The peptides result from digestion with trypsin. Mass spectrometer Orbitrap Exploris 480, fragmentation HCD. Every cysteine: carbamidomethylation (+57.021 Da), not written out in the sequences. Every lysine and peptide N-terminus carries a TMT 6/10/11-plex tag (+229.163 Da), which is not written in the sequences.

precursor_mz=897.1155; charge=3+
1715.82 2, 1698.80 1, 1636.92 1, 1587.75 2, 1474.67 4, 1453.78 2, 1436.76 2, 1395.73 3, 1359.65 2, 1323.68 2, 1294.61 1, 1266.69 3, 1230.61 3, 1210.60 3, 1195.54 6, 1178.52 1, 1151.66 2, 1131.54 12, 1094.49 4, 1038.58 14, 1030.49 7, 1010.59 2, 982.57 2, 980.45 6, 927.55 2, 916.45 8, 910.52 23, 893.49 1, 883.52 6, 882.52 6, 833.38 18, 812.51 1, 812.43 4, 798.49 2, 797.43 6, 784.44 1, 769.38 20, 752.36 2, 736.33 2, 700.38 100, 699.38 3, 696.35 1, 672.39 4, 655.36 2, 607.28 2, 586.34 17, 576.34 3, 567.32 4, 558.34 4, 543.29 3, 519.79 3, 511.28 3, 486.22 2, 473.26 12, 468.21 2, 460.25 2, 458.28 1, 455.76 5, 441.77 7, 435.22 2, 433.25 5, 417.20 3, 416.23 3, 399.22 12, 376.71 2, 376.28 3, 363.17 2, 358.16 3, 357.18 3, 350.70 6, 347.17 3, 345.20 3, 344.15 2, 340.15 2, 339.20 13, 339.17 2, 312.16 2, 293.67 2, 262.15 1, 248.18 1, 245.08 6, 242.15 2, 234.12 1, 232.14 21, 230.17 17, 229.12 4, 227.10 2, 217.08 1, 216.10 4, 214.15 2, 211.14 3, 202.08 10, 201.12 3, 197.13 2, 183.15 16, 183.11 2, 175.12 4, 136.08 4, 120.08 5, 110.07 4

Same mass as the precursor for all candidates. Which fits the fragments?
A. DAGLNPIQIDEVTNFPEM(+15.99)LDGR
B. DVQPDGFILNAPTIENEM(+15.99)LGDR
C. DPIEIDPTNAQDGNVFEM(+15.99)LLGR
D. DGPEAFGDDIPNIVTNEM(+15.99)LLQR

Answer: A
The matched b and y ions number 23 for A, 6 for B, 3 for C and 2 for D.

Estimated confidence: confident
Peak identities:
120.08 → F immonium
175.12 → y1
183.11 → internal VT-18
183.15 → internal PI-28
201.12 → internal VT
211.14 → internal PI
214.15 → internal IQ-28
216.10 → internal TN
217.08 → internal DE-28
227.10 → internal PE
229.12 → internal ID
230.17 → cleaved tag
232.14 → y2
242.15 → internal IQ
245.08 → internal DE
339.20 → internal PIQ
340.15 → internal IDE-18
344.15 → internal DEV
345.20 → b1
347.17 → y3
357.18 → internal QID
358.16 → internal IDE
363.17 → internal TNF
416.23 → b2
417.20 → y7(2+)
460.25 → y4
473.26 → b3
486.22 → internal QIDE
543.29 → y5-64
558.34 → a4
567.32 → internal PIQID
586.34 → b4
607.28 → y5
672.39 → a5
696.35 → internal PIQIDE
700.38 → b5
736.33 → y6
769.38 → y7-64
797.43 → b6
833.38 → y7
882.52 → a7
893.49 → b7-17
910.52 → b7
916.45 → y8-64
980.45 → y8
1030.49 → y9-64
1038.58 → b8
1094.49 → y9
1131.54 → y10-64
1151.66 → b9
1178.52 → y10-17
1195.54 → y10
1230.61 → y11-64
1266.69 → b10
1294.61 → y11
1359.65 → y12-64
1395.73 → b11
1474.67 → y13-64
1587.75 → y14-64
1715.82 → y15-64